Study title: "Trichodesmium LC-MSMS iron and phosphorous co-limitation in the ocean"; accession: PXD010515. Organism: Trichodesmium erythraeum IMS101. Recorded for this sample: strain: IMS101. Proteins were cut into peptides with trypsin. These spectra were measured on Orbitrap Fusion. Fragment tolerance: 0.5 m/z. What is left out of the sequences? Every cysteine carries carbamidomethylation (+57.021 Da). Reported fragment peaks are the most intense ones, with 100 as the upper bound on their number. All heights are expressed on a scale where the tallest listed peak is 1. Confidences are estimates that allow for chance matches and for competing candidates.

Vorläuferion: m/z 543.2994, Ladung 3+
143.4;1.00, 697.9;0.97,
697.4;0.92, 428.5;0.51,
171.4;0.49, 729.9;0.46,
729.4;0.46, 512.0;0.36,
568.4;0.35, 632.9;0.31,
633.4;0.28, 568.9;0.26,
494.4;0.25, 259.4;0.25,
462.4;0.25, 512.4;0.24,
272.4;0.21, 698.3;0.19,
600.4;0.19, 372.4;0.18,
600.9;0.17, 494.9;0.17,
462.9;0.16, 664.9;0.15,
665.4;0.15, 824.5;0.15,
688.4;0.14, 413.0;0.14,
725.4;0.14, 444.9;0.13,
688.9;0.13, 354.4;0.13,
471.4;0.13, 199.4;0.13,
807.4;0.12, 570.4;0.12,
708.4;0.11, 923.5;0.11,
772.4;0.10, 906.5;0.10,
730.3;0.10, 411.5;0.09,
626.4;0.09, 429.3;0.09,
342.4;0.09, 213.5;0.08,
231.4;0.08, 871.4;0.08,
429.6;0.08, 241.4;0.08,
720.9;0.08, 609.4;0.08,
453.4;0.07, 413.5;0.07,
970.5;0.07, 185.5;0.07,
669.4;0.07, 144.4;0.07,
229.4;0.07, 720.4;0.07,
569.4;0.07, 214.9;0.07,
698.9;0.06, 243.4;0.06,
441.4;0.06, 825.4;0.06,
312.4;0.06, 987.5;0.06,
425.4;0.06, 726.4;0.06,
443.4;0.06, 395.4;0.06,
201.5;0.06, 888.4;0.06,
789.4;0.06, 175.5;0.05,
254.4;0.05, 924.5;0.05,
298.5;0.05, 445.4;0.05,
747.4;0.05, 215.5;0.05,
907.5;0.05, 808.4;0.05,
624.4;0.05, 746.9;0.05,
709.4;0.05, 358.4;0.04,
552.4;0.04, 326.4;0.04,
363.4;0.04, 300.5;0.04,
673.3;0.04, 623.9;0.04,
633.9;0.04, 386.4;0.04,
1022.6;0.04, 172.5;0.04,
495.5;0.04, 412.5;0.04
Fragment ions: y3 = 428.5, y6 = 789.4, y7^2 = 444.9, y8^2 = 494.4, y10^2 = 600.4, y11^2 = 664.9, y12^2 = 729.9, b2 = 171.4, a2 = 143.4, y2 or a3 = 272.4
Ranked matches:
1) AVEELVVVVM(ox)DRPR | 99%
Formula: C70H122N20O22S | Theoretical neutral mass: 1626.8763 Da | Intensity explained: 24% | Source protein: D-fructose 1,6-bisphosphatase class 2/sedoheptulose 1,7-bisphosphatase (Tery_0948, Q117I5) | Residues: 165-178 | Stretches of unproven order: A1-V2, L5-V6, V9-D11, R12-R14